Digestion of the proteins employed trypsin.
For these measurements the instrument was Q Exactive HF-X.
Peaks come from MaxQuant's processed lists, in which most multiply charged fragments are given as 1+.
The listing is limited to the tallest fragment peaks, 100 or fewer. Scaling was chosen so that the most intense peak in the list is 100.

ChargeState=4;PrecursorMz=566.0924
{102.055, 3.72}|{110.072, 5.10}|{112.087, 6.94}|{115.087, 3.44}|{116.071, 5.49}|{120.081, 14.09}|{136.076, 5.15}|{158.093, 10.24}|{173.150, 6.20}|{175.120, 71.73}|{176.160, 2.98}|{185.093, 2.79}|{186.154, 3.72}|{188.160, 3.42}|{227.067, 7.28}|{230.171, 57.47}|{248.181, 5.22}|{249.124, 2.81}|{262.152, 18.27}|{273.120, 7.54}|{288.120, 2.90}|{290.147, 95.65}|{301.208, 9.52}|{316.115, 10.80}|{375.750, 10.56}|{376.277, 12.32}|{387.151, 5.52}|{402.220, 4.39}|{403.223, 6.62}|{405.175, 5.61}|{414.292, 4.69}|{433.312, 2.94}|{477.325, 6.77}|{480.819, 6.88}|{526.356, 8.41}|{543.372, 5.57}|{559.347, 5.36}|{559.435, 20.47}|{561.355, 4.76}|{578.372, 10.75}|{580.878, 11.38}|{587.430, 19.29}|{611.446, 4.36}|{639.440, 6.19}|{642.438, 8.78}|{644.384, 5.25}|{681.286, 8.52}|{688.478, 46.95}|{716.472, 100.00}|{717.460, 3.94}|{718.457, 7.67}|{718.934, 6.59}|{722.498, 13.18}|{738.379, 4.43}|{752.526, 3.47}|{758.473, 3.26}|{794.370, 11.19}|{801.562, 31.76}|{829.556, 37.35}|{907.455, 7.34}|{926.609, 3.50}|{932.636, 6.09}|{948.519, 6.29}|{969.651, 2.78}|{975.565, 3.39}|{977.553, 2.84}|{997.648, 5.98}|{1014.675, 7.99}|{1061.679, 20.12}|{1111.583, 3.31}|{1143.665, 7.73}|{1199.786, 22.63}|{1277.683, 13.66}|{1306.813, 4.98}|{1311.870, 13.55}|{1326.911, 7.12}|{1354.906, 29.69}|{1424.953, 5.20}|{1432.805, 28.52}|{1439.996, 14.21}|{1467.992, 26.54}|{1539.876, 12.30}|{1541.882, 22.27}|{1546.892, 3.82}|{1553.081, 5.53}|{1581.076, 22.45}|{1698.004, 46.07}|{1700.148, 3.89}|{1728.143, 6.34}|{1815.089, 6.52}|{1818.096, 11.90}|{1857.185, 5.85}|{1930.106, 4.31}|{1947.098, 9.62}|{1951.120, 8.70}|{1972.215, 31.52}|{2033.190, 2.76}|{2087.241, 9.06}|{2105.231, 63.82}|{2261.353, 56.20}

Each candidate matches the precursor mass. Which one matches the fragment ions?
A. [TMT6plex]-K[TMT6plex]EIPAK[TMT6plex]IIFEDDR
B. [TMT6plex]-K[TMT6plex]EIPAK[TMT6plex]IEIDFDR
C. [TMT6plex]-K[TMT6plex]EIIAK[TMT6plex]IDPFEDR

Best fit: A

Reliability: 0.99
Ions assigned:
m/z 102.055: immonium E
m/z 112.087: immonium R-NH3
m/z 120.081: immonium F
m/z 158.093: y1-NH3
m/z 175.120: y1
m/z 230.171: tag ion
m/z 273.120: y2-NH3
m/z 290.147: y2
m/z 405.175: y3
m/z 526.356: int PAK[TMT6plex]
m/z 559.435: a1
m/z 587.430: b1
m/z 639.440: int IPAK[TMT6plex]
m/z 681.286: y5
m/z 688.478: a2
m/z 716.472: b2
m/z 752.526: int PAK[TMT6plex]II
m/z 794.370: y6
m/z 801.562: a3
m/z 829.556: b3
m/z 907.455: y7
m/z 926.609: b4
m/z 969.651: a5
m/z 997.648: b5
m/z 1326.911: a6
m/z 1354.906: b6
m/z 1432.805: y10
m/z 1439.996: a7
m/z 1467.992: b7
m/z 1553.081: a8
m/z 1581.076: b8
m/z 1700.148: a9
m/z 1728.143: b9
m/z 1857.185: b10
m/z 1972.215: b11
m/z 2087.241: b12
m/z 2261.353: precursor